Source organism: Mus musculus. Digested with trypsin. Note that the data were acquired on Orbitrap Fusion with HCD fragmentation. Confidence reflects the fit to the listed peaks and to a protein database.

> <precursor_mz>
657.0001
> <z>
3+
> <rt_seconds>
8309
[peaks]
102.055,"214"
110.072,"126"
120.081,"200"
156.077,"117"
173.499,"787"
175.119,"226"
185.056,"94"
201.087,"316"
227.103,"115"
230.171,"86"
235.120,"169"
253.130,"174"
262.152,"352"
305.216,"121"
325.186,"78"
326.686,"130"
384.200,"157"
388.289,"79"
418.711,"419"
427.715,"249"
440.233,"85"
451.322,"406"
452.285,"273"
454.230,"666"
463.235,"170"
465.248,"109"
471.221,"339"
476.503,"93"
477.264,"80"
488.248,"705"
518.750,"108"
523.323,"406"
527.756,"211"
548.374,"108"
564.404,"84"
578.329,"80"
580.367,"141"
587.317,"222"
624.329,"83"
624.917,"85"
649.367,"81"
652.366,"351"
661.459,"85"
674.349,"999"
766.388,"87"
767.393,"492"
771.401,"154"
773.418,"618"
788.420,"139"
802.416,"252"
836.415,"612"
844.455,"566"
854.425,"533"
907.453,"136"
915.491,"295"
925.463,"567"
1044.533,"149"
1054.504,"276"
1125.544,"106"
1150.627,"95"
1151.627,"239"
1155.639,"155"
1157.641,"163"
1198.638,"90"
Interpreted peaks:
- 175.12: y1
- 262.15: y2
- 488.25: y4
- 587.32: y5
- 674.35: y6
- 773.42: y7
- 844.46: y8
- 915.49: y9
- 1044.53: y10
- 452.29: b1
- 523.32: b2
- 652.37: b3
- 767.39: b4
- 854.43: b5
- 925.46: b6
- 1054.50: b7
- 1125.54: b8
- 471.22: y4-NH3
- 836.42: b5-H2O
- 907.45: b6-H2O
- 201.09: int. AE
- 227.10: int. PE
- 102.06: immonium E
- 120.08: immonium F
- 305.22: whole tag
Proposed sequence: [TMTpro]-FAEDSAEAAVSVPESR (0.99)
Theoretical neutral mass: 1967.9761 Da | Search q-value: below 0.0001 | Observed mass: 1967.978 Da | Order not shown by the fragments: P13-E14